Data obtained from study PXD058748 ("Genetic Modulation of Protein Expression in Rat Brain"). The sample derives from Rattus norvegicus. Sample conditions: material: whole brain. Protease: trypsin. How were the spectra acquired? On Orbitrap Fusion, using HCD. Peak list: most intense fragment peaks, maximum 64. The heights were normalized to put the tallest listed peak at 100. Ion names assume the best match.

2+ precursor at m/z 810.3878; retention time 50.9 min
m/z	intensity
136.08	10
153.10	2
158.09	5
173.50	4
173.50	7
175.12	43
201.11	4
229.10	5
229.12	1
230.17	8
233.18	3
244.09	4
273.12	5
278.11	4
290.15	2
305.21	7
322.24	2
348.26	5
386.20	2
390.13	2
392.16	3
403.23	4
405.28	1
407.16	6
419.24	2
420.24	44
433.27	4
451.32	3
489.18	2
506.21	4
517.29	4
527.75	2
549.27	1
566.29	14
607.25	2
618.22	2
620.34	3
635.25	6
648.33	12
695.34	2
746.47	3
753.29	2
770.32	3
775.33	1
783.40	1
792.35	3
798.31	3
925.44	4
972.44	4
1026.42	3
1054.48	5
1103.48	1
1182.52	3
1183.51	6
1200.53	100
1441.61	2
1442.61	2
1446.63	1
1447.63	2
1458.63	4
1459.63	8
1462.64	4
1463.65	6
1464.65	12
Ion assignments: 136.08 [Imm-Y] | 158.09 [y1-NH3] | 175.12 [y1] | 201.11 [int. PM-CO] | 229.10 [int. PM] | 229.12 [int. LD] | 244.09 [int. NE] | 273.12 [y2-NH3] | 278.11 [int. YN] | 290.15 [y2] | 305.21 [whole tag] | 386.20 [y3-NH3] | 392.16 [int. PMY] | 403.23 [y3] | 407.16 [int. YNE] | 420.24 [b1] | 506.21 [int. PMYN] | 517.29 [b2] | 549.27 [y4-NH3] | 566.29 [y4] | 620.34 [a3] | 635.25 [int. PMYNE] | 648.33 [b3] | 695.34 [y5] | 792.35 [y6-NH3] | 798.31 [int. PMYNEY] | 925.44 [b5] | 972.44 [y7] | 1054.48 [b6] | 1103.48 [y8] | 1182.52 [y9-H2O] | 1183.51 [y9-NH3] | 1200.53 [y9]
ID: [TMTpro]-DPMYNEYLDR
Estimated probability: 99%
Close rivals: none close
Modified residues: a TMTpro tag on the N-terminus
Theoretical neutral mass: 1618.7622 Da
Mass error: -0.7 ppm
Matched intensity: 76%
Bonds covered: 8 of 9
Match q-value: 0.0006
Species: Rattus norvegicus
Residues the ladder does not order: Y4-N5